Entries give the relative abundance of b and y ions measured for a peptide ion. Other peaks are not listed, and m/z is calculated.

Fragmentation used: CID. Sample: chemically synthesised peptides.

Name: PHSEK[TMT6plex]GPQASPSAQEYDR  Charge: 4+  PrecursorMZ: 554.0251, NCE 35
175.119 [2] "y1"
290.146 [2] "y2"
291.630 [1] "y4++"
355.659 [7] "y5++"
364.200 [3] "b8+++"
387.879 [4] "b9+++"
391.177 [3] "y6++"
404.729 [3] "b5++"
416.889 [13] "b10+++"
433.240 [5] "b6++"
434.693 [2] "y7++"
449.240 [6] "b11+++"
451.194 [1] "b4"
453.209 [20] "y3"
478.251 [8] "b12+++"
481.766 [2] "b7++"
483.220 [15] "y8++"
501.930 [28] "b13+++"
526.736 [17] "y9++"
544.616 [7] "b14+++"
545.796 [100] "b8++"
562.254 [1] "y10++"
581.314 [8] "b9++"
582.252 [35] "y4"
587.630 [39] "b15+++"
588.302 [8] "y14+++"
624.830 [29] "b10++"
626.284 [8] "y11++"
631.316 [5] "y15+++"
641.985 [4] "b16+++"
660.327 [3] "y16+++"
673.357 [3] "b11++"
674.810 [4] "y12++"
680.327 [4] "b17+++"
710.310 [15] "y5"
716.873 [5] "b12++"
752.391 [14] "b13++"
781.348 [3] "y6"
816.421 [3] "b14++"
868.380 [2] "y7"
965.432 [4] "y8"

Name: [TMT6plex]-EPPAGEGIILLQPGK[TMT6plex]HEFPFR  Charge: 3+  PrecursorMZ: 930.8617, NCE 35
359.213 [18] "b1"
419.240 [4] "y3"
456.266 [3] "b2"
566.309 [14] "y4"
595.338 [2] "y7++"
623.848 [1] "y8++"
624.355 [8] "b4"
672.375 [18] "y9++"
681.377 [2] "b5"
695.351 [3] "y5"
736.404 [6] "y10++"
792.946 [4] "y11++"
810.419 [6] "b6"
832.410 [7] "y6"
849.488 [10] "y12++"
867.441 [27] "b7"
906.030 [4] "y13++"
962.572 [3] "y14++"
980.088 [1] "b15++"
980.525 [19] "b8"
991.083 [4] "y15++"
1048.617 [6] "b16++"
1055.604 [1] "y16++"
1084.115 [6] "y17++"
1093.609 [9] "b9"
1113.138 [10] "b17++"
1119.633 [5] "y18++"
1168.160 [9] "y19++"
1186.673 [6] "b18++"
1189.668 [3] "y7"
1206.693 [6] "b10"
1216.686 [100] "y20++"
1246.689 [3] "y8"
1308.733 [8] "b20++"
1319.777 [9] "b11"
1343.742 [39] "y9"
1447.836 [7] "b12"
1471.801 [8] "y10"
1584.885 [6] "y11"
1697.969 [3] "y12"
1811.053 [1] "y13"

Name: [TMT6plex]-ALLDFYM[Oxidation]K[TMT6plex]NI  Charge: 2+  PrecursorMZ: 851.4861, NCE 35
301.207 [12] "b1"
414.291 [17] "b2"
527.375 [20] "b3"
603.403 [11] "y3"
642.402 [100] "b4"
644.844 [1] "y8++"
728.917 [22] "b8++"
750.438 [7] "y4"
785.939 [56] "b9++"
789.471 [12] "b5"
913.501 [8] "y5"
952.534 [14] "b6"
1060.570 [51] "y6"
1099.570 [5] "b7"
1175.597 [16] "y7"
1288.681 [10] "y8"
1401.765 [8] "y9"

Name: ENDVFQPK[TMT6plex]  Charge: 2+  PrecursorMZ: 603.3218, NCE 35
359.120 [3] "b3"
374.731 [1] "y4++"
376.276 [7] "y1"
458.188 [10] "b4"
473.328 [100] "y2"
733.315 [30] "b6"
748.456 [29] "y4"
847.524 [2] "y5"
962.551 [1] "y6"

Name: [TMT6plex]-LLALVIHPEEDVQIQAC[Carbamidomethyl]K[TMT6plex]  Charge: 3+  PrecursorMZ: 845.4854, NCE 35
343.254 [7] "b1"
376.276 [22] "y1"
456.338 [8] "b2"
495.339 [16] "b7++"
527.375 [14] "b3"
536.306 [32] "y2"
538.310 [1] "y7++"
543.865 [5] "b8++"
595.824 [1] "y8++"
607.344 [56] "y3"
608.387 [29] "b9++"
640.460 [26] "b4"
660.345 [3] "y9++"
672.908 [22] "b10++"
724.866 [2] "y10++"
730.422 [100] "b11++"
735.402 [69] "y4"
739.528 [60] "b5"
773.393 [51] "y11++"
779.956 [72] "b12++"
848.486 [7] "y5"
852.612 [61] "b6"
898.464 [4] "y13++"
900.527 [49] "b14++"
947.998 [5] "y14++"
964.556 [40] "b15++"
976.545 [38] "y6"
989.671 [43] "b7"
1000.075 [23] "b16++"
1040.059 [5] "y16++"
1075.613 [20] "y7"
1080.090 [5] "b17++"
1096.601 [12] "y17++"
1190.640 [18] "y8"
1215.766 [2] "b9"
1319.683 [5] "y9"
1344.809 [2] "b10"
1448.725 [4] "y10"
1545.778 [21] "y11"
1558.904 [2] "b12"